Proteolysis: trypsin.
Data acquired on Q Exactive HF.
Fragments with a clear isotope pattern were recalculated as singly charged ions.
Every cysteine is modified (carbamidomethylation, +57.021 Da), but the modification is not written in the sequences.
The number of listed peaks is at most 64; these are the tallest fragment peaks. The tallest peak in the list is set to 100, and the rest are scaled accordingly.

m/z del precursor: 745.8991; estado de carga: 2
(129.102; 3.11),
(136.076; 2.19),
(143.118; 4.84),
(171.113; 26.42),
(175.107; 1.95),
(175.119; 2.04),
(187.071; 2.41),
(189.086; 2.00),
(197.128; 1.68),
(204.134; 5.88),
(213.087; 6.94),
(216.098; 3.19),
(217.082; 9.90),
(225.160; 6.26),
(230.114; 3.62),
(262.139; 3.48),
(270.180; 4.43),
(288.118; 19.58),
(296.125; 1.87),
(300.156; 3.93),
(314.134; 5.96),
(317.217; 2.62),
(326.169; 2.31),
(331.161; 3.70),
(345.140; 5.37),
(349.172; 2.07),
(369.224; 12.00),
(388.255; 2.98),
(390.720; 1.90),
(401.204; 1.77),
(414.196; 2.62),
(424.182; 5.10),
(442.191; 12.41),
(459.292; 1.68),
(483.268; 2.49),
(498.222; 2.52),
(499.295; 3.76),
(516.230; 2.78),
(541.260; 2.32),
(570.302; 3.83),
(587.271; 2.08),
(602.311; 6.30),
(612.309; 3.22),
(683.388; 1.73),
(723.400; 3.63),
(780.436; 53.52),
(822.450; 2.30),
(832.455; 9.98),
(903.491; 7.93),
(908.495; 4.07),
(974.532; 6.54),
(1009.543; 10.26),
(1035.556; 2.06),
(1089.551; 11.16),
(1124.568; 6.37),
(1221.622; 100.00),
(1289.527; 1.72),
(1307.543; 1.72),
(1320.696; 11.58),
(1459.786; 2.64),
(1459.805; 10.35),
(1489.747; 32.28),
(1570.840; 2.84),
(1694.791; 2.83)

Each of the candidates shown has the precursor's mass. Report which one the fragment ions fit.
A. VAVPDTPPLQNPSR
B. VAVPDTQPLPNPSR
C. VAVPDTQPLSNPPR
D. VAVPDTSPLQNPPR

Choice C (VAVPDTQPLSNPPR). Matched b and y ion counts: 8 for A, 12 for B, 14 for C and 10 for D.

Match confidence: 99%
Peak annotations: a2 = 143.118, b2 = 171.113, y1 = 175.119, internal-DT-CO = 189.086, internal-VP = 197.128, internal-PD = 213.087, internal-DT = 217.082, internal-TQ = 230.114, b3 = 270.180, internal-PDT-H2O = 296.125, internal-PDT = 314.134, internal-DTQ = 345.140, y3 = 369.224, y7(2+) = 390.720, internal-PDTQ = 442.191, y4 = 483.268, y5 = 570.302, y11-H2O(2+) = 602.311, y6 = 683.388, y7 = 780.436, b9-H2O = 903.491, y8 = 908.495, y9 = 1009.543, y10 = 1124.568, y11 = 1221.622, y12 = 1320.696